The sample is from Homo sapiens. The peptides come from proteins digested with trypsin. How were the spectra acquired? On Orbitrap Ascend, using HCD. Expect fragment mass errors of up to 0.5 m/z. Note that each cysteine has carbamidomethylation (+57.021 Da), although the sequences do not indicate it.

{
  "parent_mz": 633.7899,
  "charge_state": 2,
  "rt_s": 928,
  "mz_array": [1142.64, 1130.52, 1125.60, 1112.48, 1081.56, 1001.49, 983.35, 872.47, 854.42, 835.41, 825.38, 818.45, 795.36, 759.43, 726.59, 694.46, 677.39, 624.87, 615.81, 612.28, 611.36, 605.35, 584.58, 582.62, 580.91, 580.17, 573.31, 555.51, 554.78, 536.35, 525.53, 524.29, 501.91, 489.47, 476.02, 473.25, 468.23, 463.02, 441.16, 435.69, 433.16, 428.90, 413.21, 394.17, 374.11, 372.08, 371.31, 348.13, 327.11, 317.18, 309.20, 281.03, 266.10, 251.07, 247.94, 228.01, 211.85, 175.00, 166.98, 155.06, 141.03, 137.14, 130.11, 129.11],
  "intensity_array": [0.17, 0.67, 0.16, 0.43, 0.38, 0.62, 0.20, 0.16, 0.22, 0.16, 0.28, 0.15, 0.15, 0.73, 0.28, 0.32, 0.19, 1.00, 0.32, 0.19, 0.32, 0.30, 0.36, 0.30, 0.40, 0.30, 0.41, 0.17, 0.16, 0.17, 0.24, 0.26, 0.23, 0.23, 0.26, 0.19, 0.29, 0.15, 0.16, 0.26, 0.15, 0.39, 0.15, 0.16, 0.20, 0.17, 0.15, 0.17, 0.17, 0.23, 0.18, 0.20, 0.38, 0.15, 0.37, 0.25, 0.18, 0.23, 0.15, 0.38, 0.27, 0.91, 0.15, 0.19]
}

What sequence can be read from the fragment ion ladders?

For the precursor at m/z 633.7899 in charge state 2+, the neutral mass is 1265.565 Da.

y fragments, read from the C-terminus, starting with one water and one proton (19.018):
y(n) 155.06: +136.04 = residues not identified by this step
y(n) 413.21: +258.15 = maybe E + E
y(n) 573.31: +160.10 = C(+57.02)
y(n) 759.43: +186.12 = W
y(n) 1001.49: +242.06 = a gap that may be E + L/I, or K/Q + N (this step gives no order)
y(n) 1130.52: +129.03 = E
Between the last y ion and the whole peptide (MH+): 136.05 = residues not identified by this step

b series, N-terminal residue first, counted from a proton (1.007):
b2 266.10: +265.09 = a gap that may be H + K/Q (this step gives no order)
b(n) 694.46: +428.36 = residues not identified by this step
b(n) 854.42: +159.96 = C(+57.02)
b(n) 1112.48: +258.06 = maybe E + E
Interval from the last b ion to the full peptide (MH+ less H2O): 136.08 = residues not identified by this step

So far the sequence reads <gap 136.05>E<gap 242.06>WC<gap 258.06><gap 136.04>, with masses in place of the unread parts.

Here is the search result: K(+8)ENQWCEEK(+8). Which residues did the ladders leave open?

K(+8) accounts for the 136.05 gap (calc. 136.109).
NQ accounts for the 242.06 gap (calc. 242.102).
EE accounts for the 258.06 gap (calc. 258.085).
K(+8) accounts for the 136.04 gap (calc. 136.109).
Calculated mass 1265.568 Da; observed 1265.565 Da.

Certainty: 0.99
Fragment ions: 137.14 [y1-H2O], 155.06 [y1], 266.10 [b2], 413.21 [y3], 573.31 [y4], 624.87 [precursor-H2O^2+], 677.39 [b5-NH3], 694.46 [b5], 759.43 [y5], 854.42 [b6], 1001.49 [y7], 1112.48 [b8], 1130.52 [y8]